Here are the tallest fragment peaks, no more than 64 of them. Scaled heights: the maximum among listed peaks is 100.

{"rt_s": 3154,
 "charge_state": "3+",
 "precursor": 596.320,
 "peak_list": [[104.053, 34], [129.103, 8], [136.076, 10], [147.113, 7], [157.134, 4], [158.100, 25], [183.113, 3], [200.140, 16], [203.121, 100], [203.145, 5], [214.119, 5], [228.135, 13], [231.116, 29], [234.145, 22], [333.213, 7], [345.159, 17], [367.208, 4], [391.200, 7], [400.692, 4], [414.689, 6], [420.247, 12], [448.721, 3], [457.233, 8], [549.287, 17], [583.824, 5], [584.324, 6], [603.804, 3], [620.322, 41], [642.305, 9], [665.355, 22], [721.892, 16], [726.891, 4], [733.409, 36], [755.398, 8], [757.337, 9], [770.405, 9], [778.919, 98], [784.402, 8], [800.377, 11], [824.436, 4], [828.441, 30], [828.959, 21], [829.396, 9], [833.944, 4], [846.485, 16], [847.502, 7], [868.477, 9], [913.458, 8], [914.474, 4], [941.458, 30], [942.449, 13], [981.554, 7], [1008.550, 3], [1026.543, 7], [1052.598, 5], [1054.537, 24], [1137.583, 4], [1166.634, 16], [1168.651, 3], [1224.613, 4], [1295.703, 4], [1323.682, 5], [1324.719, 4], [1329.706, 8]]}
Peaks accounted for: no assignments
Leading candidate: unknown
Observed mass: 1785.938 Da

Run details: The study covers Cellulophaga lytica and Pseudosulfitobacter pseudonitzschiae. Conditions of this sample: material: cells from agar colonies; medium: RMAR agar (1.2% agar). Digestion of the proteins employed trypsin. Which instrument and fragmentation? Orbitrap Exploris 480 and HCD.